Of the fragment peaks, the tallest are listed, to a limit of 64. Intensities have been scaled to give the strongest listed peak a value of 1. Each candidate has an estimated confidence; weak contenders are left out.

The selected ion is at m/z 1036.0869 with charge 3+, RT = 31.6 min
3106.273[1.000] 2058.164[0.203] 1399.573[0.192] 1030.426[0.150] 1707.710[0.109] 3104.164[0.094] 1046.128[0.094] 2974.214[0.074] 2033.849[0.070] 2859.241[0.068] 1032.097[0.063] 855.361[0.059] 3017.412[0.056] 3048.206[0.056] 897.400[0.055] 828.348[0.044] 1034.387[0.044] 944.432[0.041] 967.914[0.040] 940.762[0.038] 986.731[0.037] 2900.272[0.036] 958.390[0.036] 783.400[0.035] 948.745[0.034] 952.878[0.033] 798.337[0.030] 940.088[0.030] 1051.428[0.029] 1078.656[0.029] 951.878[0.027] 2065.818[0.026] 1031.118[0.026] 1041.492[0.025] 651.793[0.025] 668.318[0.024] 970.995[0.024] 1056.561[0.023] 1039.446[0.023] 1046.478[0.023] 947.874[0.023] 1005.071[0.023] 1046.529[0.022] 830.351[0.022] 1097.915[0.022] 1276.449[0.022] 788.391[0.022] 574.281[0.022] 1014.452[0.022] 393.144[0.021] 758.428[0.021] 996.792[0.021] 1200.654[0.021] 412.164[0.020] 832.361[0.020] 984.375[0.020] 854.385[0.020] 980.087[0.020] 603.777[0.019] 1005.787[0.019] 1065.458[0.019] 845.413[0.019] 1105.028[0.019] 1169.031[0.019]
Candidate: K[Carbamidomethyl]AGGSDPLEEYC[Carbamidomethyl]NDNPETDEC[Carbamidomethyl]RTYDN
How sure: very low, 15%
Next best: [Carbamidomethyl]-KAGGSDPLEEYC[Carbamidomethyl]NDNPETDEC[Carbamidomethyl]RTYDN (very low, 10%); KAGGSD[Carbamidomethyl]PLEEYC[Carbamidomethyl]NDNPETDEC[Carbamidomethyl]RTYDN (very low, 5%); other (medium, 70%)
The peaks do not settle the modification site.
Peak annotations (first sequence):
3106.273[1.000][precursor] 2058.164[0.203][?] 1399.573[0.192][y(11)] 1030.426[0.150][precursor-NH3+++] 1707.710[0.109][b(15)] 3104.164[0.094][?] 1046.128[0.094][?] 2974.214[0.074][b(25)] 2033.849[0.070][?] 2859.241[0.068][?] 1032.097[0.063][?] 855.361[0.059][?] 3017.412[0.056][?] 3048.206[0.056][?] 897.400[0.055][?] 828.348[0.044][y(6)] 1034.387[0.044][?] 944.432[0.041][?] 967.914[0.040][?] 940.762[0.038][?] 986.731[0.037][?] 2900.272[0.036][?] 958.390[0.036][b(17)-H2O++] 783.400[0.035][b(8)] 948.745[0.034][?] 952.878[0.033][?] 798.337[0.030][?] 940.088[0.030][?] 1051.428[0.029][?] 1078.656[0.029][?] 951.878[0.027][?] 2065.818[0.026][?] 1031.118[0.026][?] 1041.492[0.025][b(10)] 651.793[0.025][?] 668.318[0.024][y(5)] 970.995[0.024][?] 1056.561[0.023][?] 1039.446[0.023][?] 1046.478[0.023][?] 947.874[0.023][?] 1005.071[0.023][?] 1046.529[0.022][?] 830.351[0.022][?] 1097.915[0.022][y(17)++] 1276.449[0.022][?] 788.391[0.022][?] 574.281[0.022][?] 1014.452[0.022][?] 393.144[0.021][y(3)-H2O] 758.428[0.021][?] 996.792[0.021][?] 1200.654[0.021][?] 412.164[0.020][?] 832.361[0.020][?] 984.375[0.020][?] 854.385[0.020][?] 980.087[0.020][?] 603.777[0.019][?] 1005.787[0.019][?] 1065.458[0.019][?] 845.413[0.019][?] 1105.028[0.019][?] 1169.031[0.019][?]

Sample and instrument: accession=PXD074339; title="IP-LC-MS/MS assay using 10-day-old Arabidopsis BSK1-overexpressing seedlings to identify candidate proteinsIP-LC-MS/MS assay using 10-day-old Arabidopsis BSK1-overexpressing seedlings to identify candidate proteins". organism=Arabidopsis thaliana. Sample conditions: material: seedlings; time: 10 days; extract: anti-GFP immunoprecipitation. The protein sample was treated with trypsin for digestion. Instrument = timsTOF Pro; fragmentation = CID.